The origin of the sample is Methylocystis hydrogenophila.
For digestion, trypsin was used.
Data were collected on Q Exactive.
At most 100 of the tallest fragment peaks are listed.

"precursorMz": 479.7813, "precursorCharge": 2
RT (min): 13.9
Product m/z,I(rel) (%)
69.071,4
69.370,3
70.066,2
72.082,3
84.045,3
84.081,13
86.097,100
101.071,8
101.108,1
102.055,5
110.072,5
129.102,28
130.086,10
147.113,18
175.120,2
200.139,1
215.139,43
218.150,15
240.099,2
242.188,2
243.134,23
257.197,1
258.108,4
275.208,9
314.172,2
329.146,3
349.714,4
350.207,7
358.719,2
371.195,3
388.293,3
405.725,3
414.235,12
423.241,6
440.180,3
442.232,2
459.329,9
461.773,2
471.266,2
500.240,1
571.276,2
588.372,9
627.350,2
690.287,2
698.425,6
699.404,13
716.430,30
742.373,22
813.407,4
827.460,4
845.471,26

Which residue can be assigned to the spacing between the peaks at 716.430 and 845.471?
For a gap of 129.041, the match is glutamate (E), with residue mass 129.043.

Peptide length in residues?
8 residues in total.

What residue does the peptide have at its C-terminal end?
K = lysine.

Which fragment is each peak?
mz,ion
84.045,Imm-E-H2O
84.081,Imm-K-NH3
86.097,Imm-L/I
101.071,Imm-Q
101.108,Imm-K
102.055,Imm-E
129.102,y1-H2O
130.086,y1-NH3
147.113,y1
215.139,a2
240.099,int. EQ-H2O
242.188,int. LK
243.134,b2
257.197,y2-H2O
258.108,int. EQ
275.208,y2
314.172,int. EAL
329.146,int. QEA
349.714,y6-H2O 2+
350.207,y6-NH3 2+
358.719,y6 2+
371.195,b3
388.293,y3
414.235,y7-H2O 2+
423.241,y7 2+
442.232,int. QEAL
459.329,y4
471.266,parent-NH3 2+
500.240,b4
571.276,b5
588.372,y5
698.425,y6-H2O
699.404,y6-NH3
716.430,y6
827.460,y7-H2O
845.471,y7

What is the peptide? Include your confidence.
IEQEALKK (prob. 99%)

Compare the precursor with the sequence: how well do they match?
Theory gives m/z 479.7820; the error is then -1.5 ppm.

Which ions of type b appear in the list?
b2, b3, b4 and b5.